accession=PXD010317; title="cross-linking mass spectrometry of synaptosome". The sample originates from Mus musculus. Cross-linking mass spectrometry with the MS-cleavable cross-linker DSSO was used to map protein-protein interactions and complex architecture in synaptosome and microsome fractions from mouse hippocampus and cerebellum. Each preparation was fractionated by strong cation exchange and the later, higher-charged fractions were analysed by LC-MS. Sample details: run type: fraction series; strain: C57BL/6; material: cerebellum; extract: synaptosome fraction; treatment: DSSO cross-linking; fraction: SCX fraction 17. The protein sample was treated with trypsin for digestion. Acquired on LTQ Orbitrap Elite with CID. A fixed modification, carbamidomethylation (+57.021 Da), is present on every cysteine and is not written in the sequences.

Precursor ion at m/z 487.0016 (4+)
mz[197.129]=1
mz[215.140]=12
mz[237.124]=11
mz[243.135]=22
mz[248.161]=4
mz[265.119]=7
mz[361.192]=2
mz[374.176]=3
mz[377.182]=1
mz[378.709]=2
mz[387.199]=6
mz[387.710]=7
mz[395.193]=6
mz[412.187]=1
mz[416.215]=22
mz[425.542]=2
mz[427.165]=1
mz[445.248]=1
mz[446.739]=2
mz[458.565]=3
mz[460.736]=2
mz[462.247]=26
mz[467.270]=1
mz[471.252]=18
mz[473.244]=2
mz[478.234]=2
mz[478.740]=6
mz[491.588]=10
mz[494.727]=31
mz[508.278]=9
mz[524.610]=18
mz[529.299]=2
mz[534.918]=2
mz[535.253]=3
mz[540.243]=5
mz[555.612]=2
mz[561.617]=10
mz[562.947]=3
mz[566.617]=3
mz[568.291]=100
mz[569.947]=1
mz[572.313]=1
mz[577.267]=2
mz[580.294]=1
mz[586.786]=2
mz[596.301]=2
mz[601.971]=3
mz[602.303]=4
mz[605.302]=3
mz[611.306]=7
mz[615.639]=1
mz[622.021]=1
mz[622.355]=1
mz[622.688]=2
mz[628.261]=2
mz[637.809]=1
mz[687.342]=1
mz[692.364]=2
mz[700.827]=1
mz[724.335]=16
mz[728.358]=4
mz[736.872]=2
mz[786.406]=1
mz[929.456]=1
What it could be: {"LEMVVVN[+0.9840]GRGDGPRSETK": "high"}
Chemical formula: C80H137N25O29S
Error: +2.0 ppm
Bond coverage: 9 of 17
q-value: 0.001
Taxon: Mus musculus
Fragment assignments: [(215.14, "a2"), (243.14, "b2"), (248.16, "y2"), (374.18, "b3"), (378.71, "y7-H2O++"), (387.20, "y11+++"), (387.71, "y7++"), (425.54, "y12+++"), (445.25, "a4"), (458.57, "y13+++"), (473.24, "b4"), (491.59, "y14+++"), (524.61, "y15+++"), (566.62, "b16+++"), (568.29, "y16+++"), (572.31, "b5"), (580.29, "y11++"), (611.31, "y17+++"), (637.81, "y12++"), (687.34, "y13++"), (728.36, "y14-NH3++"), (736.87, "y14++"), (786.41, "b7")]